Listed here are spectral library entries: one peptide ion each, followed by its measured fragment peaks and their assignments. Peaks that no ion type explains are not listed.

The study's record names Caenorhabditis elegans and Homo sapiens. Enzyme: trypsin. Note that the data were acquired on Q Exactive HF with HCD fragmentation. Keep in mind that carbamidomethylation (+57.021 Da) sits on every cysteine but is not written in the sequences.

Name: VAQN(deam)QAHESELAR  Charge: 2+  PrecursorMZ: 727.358
101.071 / 100 = immonium Q | 102.056 / 20 = immonium E | 110.072 / 67 = immonium H | 143.118 / 35 = a2
171.113 / 39 = b2 | 175.119 / 90 = y1 | 200.103 / 33 = AQ internal | 209.103 / 18 = AH internal
244.093 / 31 = QN(deam) internal | 359.240 / 25 = y3 | 421.210 / 46 = y7(2+) | 456.728 / 29 = y8(2+)
511.755 / 35 = y9-H2O(2+) | 512.248 / 53 = y9-NH3(2+) | 520.758 / 41 = y9(2+) | 575.318 / 56 = y5
578.273 / 42 = y10(2+) | 633.299 / 55 = y11-H2O(2+) | 633.793 / 93 = y11-NH3(2+) | 642.301 / 25 = y11(2+)
677.821 / 79 = y12(2+) | 704.354 / 60 = y6 | 718.845 / 27 = precursor-NH3(2+) | 841.423 / 90 = y7
912.453 / 99 = y8 | 1040.505 / 41 = y9 | 1155.537 / 91 = y10
Certainty: confident, 99%

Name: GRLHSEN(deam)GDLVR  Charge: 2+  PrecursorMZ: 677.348
102.056 / 12 = immonium E | 110.072 / 39 = immonium H | 158.093 / 9 = y1-NH3 | 175.119 / 100 = y1
197.104 / 24 = b2-NH3 | 201.123 / 15 = DL-CO internal | 214.129 / 19 = b2 | 229.120 / 9 = DL internal
251.149 / 9 = LH internal | 257.161 / 12 = y2-NH3 | 387.272 / 73 = y3 | 484.214 / 33 = b9(2+)
505.239 / 10 = y9-H2O(2+) | 514.248 / 15 = y9(2+) | 540.756 / 13 = b10(2+) | 559.320 / 73 = y5
656.335 / 12 = y6-H2O | 662.332 / 9 = b6-H2O | 668.339 / 25 = precursor-H2O(2+) | 668.836 / 40 = precursor-NH3(2+)
674.351 / 22 = y6 | 680.353 / 15 = b6 | 795.377 / 65 = b7 | 803.401 / 9 = y7
890.422 / 23 = y8 | 967.422 / 53 = b9 | 1027.478 / 13 = y9 | 1080.502 / 10 = b10
1140.558 / 12 = y10 | 1151.578 / 14 = a11 | 1179.583 / 13 = b11
Certainty: confident, 99%

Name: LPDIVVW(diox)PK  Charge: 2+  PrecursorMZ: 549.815
84.081 / 18 = immonium K-NH3 | 86.097 / 100 = immonium L/I | 129.102 / 27 = y1-H2O | 130.086 / 11 = y1-NH3
147.113 / 25 = y1 | 183.149 / 25 = a2 | 185.092 / 22 = PD-CO internal | 185.165 / 7 = IV-CO internal
201.124 / 19 = DI-CO internal | 211.145 / 13 = b2 | 213.087 / 82 = PD internal | 213.160 / 4 = IV internal
226.156 / 12 = y2-H2O | 229.118 / 12 = DI internal | 244.166 / 66 = y2 | 298.173 / 15 = a3
308.161 / 7 = b3-H2O | 318.144 / 4 = VW(diox) internal | 326.171 / 70 = b3 | 328.187 / 17 = DIV internal
411.262 / 14 = a4 | 425.242 / 26 = PDIV internal | 427.253 / 6 = DIVV internal | 439.251 / 12 = b4
444.222 / 8 = y3-H2O | 445.205 / 10 = y3-NH3 | 462.232 / 7 = y3 | 493.270 / 10 = y8(2+)
510.329 / 7 = a5 | 524.308 / 9 = PDIVV internal | 538.325 / 6 = b5 | 561.299 / 12 = y4
660.371 / 13 = y5 | 773.454 / 8 = y6 | 888.479 / 15 = y7
Certainty: fairly confident, 90%

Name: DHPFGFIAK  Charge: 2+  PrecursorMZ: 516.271
84.081 / 37 = immonium K-NH3 | 86.097 / 93 = immonium L/I | 110.072 / 29 = immonium H | 120.081 / 26 = immonium F
129.102 / 43 = y1-H2O | 130.087 / 28 = y1-NH3 | 147.113 / 44 = y1 | 200.140 / 5 = y2-H2O
201.124 / 21 = y2-NH3 | 217.135 / 9 = PF-CO internal | 218.150 / 18 = y2 | 225.098 / 42 = a2
235.083 / 13 = b2-H2O | 245.128 / 9 = PF internal | 253.093 / 100 = b2 | 302.150 / 15 = PFG internal
318.181 / 4 = GFI internal | 331.235 / 6 = y3 | 449.219 / 24 = PFGF internal | 535.325 / 8 = y5
554.244 / 5 = b5 | 562.303 / 8 = PFGFI internal | 682.392 / 7 = y6 | 701.307 / 9 = b6
779.447 / 26 = y7
Certainty: confident, 99%